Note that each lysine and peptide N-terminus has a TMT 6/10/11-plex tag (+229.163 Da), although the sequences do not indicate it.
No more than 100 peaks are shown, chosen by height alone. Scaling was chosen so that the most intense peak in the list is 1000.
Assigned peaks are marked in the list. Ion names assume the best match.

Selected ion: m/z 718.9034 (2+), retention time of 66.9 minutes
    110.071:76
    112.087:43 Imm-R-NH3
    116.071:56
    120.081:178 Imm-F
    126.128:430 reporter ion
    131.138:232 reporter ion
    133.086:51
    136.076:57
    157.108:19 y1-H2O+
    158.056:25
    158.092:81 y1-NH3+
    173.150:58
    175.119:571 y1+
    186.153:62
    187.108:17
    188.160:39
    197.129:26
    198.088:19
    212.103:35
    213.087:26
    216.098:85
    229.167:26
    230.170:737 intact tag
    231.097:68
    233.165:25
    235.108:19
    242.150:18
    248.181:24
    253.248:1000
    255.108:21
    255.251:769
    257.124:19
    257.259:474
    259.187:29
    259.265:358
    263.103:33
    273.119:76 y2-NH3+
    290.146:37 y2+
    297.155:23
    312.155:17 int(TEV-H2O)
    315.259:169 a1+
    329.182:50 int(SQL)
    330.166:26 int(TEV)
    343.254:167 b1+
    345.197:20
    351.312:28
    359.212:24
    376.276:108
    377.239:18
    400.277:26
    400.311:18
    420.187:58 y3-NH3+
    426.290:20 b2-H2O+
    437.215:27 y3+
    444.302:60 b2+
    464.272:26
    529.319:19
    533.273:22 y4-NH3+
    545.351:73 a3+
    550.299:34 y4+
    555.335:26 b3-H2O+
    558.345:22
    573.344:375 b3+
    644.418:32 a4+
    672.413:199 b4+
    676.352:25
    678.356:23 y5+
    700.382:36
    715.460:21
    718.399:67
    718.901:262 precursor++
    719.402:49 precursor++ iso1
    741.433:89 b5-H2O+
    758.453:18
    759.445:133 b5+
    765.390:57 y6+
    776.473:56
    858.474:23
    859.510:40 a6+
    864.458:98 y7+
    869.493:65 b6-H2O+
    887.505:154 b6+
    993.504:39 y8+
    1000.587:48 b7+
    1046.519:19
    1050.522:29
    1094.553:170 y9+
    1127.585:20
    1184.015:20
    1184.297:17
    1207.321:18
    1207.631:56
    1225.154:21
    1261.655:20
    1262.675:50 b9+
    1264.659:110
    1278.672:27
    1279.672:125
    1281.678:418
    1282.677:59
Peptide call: LTEVSQLFDR (0.99)
Calculated monoisotopic mass: 1435.7874 Da
Intensity explained: 50%
Backbone bonds with an ion: 9 of 9
From protein: 26S proteasome non-ATPase regulatory subunit 8 A (KIW84_060552, A0A9D5A2Z4)
Residues: 5-14
Observed mass: 1435.792 Da
Order taken from the database: none

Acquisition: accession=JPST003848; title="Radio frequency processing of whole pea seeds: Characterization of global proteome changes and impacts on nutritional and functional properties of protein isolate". Organism: Lathyrus oleraceus subsp. oleraceus. Recorded for this sample: material: seed protein isolate. Cleaved with trypsin. Mass spectrometer: Q Exactive.